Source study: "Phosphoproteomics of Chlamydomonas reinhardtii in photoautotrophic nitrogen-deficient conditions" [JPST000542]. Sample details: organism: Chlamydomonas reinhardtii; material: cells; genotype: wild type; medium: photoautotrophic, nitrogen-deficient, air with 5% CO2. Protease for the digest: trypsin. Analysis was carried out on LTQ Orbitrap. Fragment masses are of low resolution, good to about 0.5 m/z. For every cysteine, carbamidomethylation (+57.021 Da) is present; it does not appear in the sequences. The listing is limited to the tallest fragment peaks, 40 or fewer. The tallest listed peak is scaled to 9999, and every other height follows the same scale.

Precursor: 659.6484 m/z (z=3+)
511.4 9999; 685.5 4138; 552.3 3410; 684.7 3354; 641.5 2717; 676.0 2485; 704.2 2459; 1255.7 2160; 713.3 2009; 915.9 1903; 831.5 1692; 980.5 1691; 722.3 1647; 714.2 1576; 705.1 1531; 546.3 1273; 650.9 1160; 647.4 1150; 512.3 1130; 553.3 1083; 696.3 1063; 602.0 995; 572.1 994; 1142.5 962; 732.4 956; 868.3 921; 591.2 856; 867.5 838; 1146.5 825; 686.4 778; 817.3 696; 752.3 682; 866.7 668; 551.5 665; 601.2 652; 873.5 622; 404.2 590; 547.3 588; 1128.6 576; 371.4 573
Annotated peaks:
722.3	y6+
641.5	y12++
696.3	b7+
1142.5	b12+
572.1	b12++
1255.7	b13+
552.3	y4+ or b5+
676.0	b14-H2O++ or y13-H2O++
684.7	y13++ or b14++
713.3	y14++ or b15++
Leading candidate: TSSIYGSSSSNALLGPIS(ph)R
Probability: 0.90
Close rivals: n/a
Modified residues: phosphorylation on S18
Molecular formula: C80H134N23O33P
Backbone bonds with an ion: 3 of 18